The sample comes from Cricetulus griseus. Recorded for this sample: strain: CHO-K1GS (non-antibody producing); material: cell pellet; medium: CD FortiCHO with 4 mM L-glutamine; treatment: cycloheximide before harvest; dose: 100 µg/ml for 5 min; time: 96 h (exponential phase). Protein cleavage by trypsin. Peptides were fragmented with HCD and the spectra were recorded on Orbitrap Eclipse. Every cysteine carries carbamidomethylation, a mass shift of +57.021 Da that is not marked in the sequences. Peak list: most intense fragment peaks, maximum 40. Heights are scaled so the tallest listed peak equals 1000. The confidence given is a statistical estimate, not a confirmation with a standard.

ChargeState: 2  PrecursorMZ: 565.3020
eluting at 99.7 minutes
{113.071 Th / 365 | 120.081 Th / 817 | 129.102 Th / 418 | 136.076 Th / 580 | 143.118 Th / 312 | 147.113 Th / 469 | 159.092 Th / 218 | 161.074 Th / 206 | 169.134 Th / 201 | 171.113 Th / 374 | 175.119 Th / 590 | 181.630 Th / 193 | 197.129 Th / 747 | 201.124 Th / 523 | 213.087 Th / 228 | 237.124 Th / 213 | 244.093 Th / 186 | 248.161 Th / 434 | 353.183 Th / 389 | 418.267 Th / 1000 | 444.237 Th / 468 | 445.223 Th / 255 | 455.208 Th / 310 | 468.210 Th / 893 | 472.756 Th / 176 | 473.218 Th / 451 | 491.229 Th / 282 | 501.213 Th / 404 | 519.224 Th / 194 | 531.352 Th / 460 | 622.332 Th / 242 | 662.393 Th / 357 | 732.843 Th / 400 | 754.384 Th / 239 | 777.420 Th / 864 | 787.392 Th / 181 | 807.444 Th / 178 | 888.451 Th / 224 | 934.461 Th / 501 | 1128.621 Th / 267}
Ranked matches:
- (-17.03)-QIQDMLGLTK	99%
Mods: cyclisation to pyroglutamate on the N-terminus
Elemental formula: C49H84N12O16S
Monoisotopic mass: 1128.5849 Da
Mass error: +4.0 ppm
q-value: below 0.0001
Protein match: Protein transport protein SEC23 (Sec23b, A0A3L7HE66)
Position in protein: 199-208
Taxon: Cricetulus griseus
Residues the ladder does not order: Q1-Q3, G7-L8
Explained peaks:
129.10 y1-H2O
147.11 y1
197.13 a2
248.16 y2
353.18 b3
418.27 y4
444.24 y8-H2O++
468.21 b4
531.35 y5
662.39 y6
777.42 y7
888.45 y8-NH3